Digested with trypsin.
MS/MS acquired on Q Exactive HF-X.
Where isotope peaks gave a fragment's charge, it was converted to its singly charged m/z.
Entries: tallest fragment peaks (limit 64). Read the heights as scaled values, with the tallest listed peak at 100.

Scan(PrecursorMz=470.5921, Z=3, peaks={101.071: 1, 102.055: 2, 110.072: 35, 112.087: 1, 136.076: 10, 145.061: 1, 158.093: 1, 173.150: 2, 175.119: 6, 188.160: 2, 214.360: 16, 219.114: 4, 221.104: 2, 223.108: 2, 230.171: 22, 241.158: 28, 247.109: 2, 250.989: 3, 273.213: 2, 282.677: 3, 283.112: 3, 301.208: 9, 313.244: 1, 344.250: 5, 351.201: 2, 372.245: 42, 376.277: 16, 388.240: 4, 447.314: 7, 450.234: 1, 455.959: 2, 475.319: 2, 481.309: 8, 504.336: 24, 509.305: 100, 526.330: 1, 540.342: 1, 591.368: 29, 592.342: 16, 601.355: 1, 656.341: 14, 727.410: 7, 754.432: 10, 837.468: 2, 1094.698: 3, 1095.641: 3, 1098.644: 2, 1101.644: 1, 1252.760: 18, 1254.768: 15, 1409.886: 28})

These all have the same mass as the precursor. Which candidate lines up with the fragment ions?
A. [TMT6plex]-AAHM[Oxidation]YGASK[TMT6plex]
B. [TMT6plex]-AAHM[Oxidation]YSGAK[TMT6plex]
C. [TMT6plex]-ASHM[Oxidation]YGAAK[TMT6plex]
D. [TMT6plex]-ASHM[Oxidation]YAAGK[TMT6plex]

B, which is [TMT6plex]-AAHM[Oxidation]YSGAK[TMT6plex].

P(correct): 99%
Labelled peaks: 509.305 (b3), 372.245 (b2), 110.072 (imm H), 591.368 (y4), 504.336 (y3), 230.171 (intact tag), 592.342 (b4-CH4SO), 376.277 (y1), 656.341 (b4), 136.076 (imm Y), 754.432 (y5), 301.208 (b1), 481.309 (a3), 447.314 (y2), 344.250 (a2), 273.213 (a1), 837.468 (y6-CH4SO), 145.061 (internal SG)